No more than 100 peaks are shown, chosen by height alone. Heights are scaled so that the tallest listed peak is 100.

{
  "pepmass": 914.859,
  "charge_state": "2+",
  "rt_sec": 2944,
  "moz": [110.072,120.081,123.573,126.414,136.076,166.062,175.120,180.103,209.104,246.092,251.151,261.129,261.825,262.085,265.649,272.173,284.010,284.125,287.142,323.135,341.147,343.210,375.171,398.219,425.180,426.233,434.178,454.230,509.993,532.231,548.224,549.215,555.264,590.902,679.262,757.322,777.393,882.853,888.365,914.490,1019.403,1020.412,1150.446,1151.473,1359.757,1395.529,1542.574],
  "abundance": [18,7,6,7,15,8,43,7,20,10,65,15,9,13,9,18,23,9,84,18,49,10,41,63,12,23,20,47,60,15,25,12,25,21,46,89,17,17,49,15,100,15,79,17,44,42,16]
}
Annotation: 1019.403 y_8, 757.322 y_6, 287.142 b_2, 1150.446 y_9, 888.365 y_7, 679.262 b_5, 175.120 y_1, 1395.529 y_11, 375.171 int LM[+15.9949]N, 548.224 b_4, 555.264 y_4, 434.178 b_3, 110.072 immonium H, 882.853 parent-64(2+), 1542.574 y_12, 261.129 int LM[+15.9949], 1020.412 y_8 isotope, 262.085 int M[+15.9949]N, 246.092 int NM
Likeliest peptide: [+42.0106]-MLM[+15.9949]NMMMMSDENHR, very strong, 99%
Mods: acetylation on the N-terminus and oxidation on M3
Share of listed intensity explained: 54%
Backbone bonds with an ion: 9 of 13
Protein: DDB1- and CUL4-associated factor 15 (DCAF15, Q66K64)
Position in protein: 165-178
Residues the ladder does not order: M1-L2, S9-D10, E11-H13

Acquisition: In terms of species, the sample is from Homo sapiens. Ion dissociation was performed by HCD.